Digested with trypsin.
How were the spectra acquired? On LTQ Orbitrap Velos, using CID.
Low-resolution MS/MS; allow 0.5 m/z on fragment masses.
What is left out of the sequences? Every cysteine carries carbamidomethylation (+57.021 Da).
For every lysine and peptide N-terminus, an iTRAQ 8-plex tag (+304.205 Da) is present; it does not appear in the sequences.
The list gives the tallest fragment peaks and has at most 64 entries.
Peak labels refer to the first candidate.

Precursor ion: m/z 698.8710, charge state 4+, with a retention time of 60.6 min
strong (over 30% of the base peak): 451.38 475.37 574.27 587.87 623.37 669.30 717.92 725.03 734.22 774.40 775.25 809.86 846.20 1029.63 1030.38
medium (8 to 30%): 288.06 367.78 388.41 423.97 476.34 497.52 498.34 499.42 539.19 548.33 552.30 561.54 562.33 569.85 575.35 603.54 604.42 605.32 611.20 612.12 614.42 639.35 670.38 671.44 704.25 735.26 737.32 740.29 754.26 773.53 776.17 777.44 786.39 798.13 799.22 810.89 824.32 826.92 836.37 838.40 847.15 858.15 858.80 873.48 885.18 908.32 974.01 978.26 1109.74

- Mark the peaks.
  1030.38  y16^2
774.40  b11^2
574.27  b3
734.22  b4
809.86  b12^2
587.87  y8^2
475.37  b2
451.38  y1
623.37  y9^2
725.03  b10^2
737.32  y11^2 or y4-NH3
735.26  b4 M+1
754.26  y4
858.80  y13^2
639.35  y3
552.30  y2
575.35  b3 M+1
978.26  b6
908.32  y14^2
838.40  b13^2
476.34  b2 M+1

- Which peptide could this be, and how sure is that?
  GIVCPFVEIEVAGAEYDSTK - confident

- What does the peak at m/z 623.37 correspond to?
  Assignment for m/z 623.37: y9^2, i.e. the last 9 residues (AGAEYDSTK), charge 2+.